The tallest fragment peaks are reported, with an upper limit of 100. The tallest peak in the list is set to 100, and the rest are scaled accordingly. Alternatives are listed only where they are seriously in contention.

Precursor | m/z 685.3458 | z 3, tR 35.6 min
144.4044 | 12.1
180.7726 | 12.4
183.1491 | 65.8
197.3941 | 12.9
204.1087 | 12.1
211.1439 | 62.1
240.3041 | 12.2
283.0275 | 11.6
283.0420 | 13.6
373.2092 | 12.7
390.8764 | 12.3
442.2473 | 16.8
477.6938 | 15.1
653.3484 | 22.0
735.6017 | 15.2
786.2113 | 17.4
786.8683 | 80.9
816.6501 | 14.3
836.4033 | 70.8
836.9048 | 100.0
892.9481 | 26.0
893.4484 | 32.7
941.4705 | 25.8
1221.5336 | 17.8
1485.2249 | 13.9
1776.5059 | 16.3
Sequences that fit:
1. TAPLVGSTELSTDDRAHQR - weak
Measured neutral mass: 2053.016 Da
Peaks accounted for: 786.8683 is y14^2+, 836.4033 is y15^2+, 836.9048 is y15^2+ isotope, 892.9481 is y16^2+, 893.4484 is y16^2+ isotope, 941.4705 is y17^2+

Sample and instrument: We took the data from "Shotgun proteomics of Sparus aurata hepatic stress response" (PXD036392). Sample from Sparus aurata. Peptides were produced with trypsin as the protease. Analysis was carried out on Q Exactive.